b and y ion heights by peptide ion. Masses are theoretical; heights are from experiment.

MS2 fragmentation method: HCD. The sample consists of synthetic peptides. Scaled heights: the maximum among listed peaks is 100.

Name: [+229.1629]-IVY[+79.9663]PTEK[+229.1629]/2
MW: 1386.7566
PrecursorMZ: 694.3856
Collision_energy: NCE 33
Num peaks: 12
343.254 47 b1
352.213 1 y4++
376.276 23 y1
442.323 21 b2
505.318 5 y2
523.262 2 y6++
606.366 2 y3
685.352 100 b3
703.419 34 y4
946.448 10 y5
1012.495 4 b6
1045.517 18 y6

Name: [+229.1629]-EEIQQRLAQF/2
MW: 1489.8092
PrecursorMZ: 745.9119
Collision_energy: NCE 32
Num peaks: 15
166.086 11 y1
294.145 15 y2
359.213 43 b1
488.255 62 b2
507.283 45 b6++
563.825 13 b7++
599.343 34 b8++
601.339 62 b3
663.372 100 b9++
729.398 74 b4
762.426 9 y6
857.457 30 b5
890.484 25 y7
1003.568 45 y8
1132.611 51 y9

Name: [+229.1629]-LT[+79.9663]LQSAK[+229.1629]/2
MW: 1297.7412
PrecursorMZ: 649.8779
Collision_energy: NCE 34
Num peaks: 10
343.254 100 b1
376.276 58 y1
447.313 36 y2
524.268 26 b2
534.345 75 y3
637.352 7 b3
662.403 66 y4
765.411 12 b4
775.488 98 y5
956.502 2 y6

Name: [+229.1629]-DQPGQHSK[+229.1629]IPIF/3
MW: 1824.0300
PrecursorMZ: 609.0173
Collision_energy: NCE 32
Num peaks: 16
166.086 3 y1
279.170 11 y2
345.197 41 b1
376.223 73 y3
446.727 49 b6++
473.256 51 b2
489.307 14 y4
490.243 38 b7++
535.832 30 y7++
627.330 32 b4
668.872 65 b8++
725.414 100 b9++
755.389 68 b5
846.565 16 y5
933.597 30 y6
1070.656 5 y7

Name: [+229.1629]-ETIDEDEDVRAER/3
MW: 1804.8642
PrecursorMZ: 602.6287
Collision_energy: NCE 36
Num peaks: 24
175.119 13 y1
266.154 2 y4++
304.162 1 y2
315.688 100 y5++
359.213 6 b1
373.201 7 y6++
375.199 6 y3
437.723 27 y7++
460.260 10 b2
495.236 7 y8++
559.757 20 y9++
573.345 8 b3
617.271 2 y10++
630.368 3 y5
673.813 2 y11++
688.371 22 b4
716.344 2 b10++
724.337 7 y12++
816.384 9 b12++
817.414 7 b5
874.438 1 y7
932.441 16 b6
1061.484 3 b7
1176.511 18 b8

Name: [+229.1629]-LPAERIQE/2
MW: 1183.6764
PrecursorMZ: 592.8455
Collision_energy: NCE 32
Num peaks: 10
276.119 4 y2
343.254 97 b1
398.748 16 b5++
421.722 3 y7++
455.290 4 b6++
511.344 7 b3
519.319 29 b7++
545.304 11 y4
640.387 6 b4
842.437 100 y7

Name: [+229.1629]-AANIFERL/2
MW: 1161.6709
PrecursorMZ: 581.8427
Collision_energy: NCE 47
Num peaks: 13
132.102 3 y1
288.203 18 y2
301.207 25 b1
372.244 26 b2
396.224 1 y6++
417.246 4 y3
486.287 100 b3
564.314 6 y4
599.371 31 b4
677.398 1 y5
746.440 6 b5
791.441 1 y6
862.478 2 y7

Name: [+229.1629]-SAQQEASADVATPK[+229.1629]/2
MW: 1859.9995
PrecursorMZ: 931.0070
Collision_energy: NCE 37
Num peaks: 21
317.202 15 b1
376.276 15 y1
388.239 15 b2
473.328 100 y2
516.298 22 b3
574.376 17 y3
644.357 16 b4
645.413 12 y4
744.482 13 y5
773.399 25 b5
844.436 16 b6
859.509 5 y6
930.546 8 y7
1002.505 6 b8
1017.578 5 y8
1088.615 4 y9
1117.532 32 b9
1216.601 11 b10
1287.638 11 b11
1345.716 2 y11
1388.686 7 b12

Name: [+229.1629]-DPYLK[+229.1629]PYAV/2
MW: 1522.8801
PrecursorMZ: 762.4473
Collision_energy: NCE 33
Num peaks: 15
345.197 100 b1
352.187 1 y3
442.250 2 b2
449.239 10 y4
538.331 69 b5++
586.858 4 b6++
590.352 5 y8++
605.313 8 b3
668.389 28 b7++
703.908 36 b8++
718.397 12 b4
806.497 13 y5
1075.655 6 b5
1082.645 2 y7
1179.698 35 y8

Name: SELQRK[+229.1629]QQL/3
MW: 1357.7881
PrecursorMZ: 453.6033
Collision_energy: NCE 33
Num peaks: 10
132.102 3 y1
217.082 22 b2
451.293 10 y5++
486.295 5 b6++
515.322 35 y6++
550.325 10 b7++
571.864 100 y7++
614.354 6 b8++
636.385 13 y8++
745.477 1 y4

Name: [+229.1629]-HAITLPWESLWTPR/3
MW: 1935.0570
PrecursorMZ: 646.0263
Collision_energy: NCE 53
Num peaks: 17
175.119 18 y1
184.118 8 b1++
219.637 4 b2++
272.172 20 y2
276.179 1 b3++
326.703 2 b4++
367.229 100 b1
373.219 5 y3
438.266 98 b2
551.350 30 b3
559.299 5 y4
652.398 13 b4
672.383 2 y5
759.415 6 y6
765.482 2 b5
888.457 4 y7
1074.537 2 y8

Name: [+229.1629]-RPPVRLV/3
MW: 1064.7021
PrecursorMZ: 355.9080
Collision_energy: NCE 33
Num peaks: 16
118.086 21 y1
193.639 81 b1++
194.139 13 y3++
231.170 7 y2
242.166 7 b2++
290.692 7 b3++
292.200 12 y5++
340.226 28 b4++
340.726 44 y6++
386.271 18 b1
387.271 57 y3
418.277 9 b5++
486.340 56 y4
583.393 100 y5
679.445 1 b4
680.445 68 y6